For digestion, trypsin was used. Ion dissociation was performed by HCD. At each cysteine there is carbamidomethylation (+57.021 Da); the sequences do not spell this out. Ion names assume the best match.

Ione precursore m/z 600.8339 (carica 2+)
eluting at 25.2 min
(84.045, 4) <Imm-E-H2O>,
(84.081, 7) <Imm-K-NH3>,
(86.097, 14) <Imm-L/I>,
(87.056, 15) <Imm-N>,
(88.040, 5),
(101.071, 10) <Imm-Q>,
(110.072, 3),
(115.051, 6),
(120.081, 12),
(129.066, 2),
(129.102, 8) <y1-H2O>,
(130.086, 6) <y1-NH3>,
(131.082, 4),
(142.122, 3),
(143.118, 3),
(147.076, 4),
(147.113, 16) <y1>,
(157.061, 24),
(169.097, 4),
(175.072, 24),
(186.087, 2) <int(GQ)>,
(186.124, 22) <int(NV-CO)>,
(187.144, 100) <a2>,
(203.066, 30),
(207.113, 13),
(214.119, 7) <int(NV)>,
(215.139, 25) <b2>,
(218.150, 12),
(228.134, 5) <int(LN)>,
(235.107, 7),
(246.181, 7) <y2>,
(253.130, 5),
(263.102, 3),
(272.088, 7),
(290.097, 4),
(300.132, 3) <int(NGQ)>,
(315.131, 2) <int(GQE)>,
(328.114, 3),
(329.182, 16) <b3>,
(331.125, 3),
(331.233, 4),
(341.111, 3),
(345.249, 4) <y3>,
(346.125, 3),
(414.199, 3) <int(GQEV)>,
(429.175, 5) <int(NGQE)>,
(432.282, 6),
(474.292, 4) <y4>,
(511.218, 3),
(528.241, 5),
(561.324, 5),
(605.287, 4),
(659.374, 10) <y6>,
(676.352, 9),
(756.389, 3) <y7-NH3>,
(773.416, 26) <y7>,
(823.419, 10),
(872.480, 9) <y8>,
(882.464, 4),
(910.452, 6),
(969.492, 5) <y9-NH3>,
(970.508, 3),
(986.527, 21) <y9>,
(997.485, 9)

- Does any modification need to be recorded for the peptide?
  None to report.

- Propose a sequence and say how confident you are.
  TLNVNGQEVVK (99%)

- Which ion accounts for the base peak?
  m/z 187.144 represents a2, namely the first 2 residues (TL), charge 1+, minus CO.

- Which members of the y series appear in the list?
  y1, y2, y3, y4, y6, y7, y8 and y9.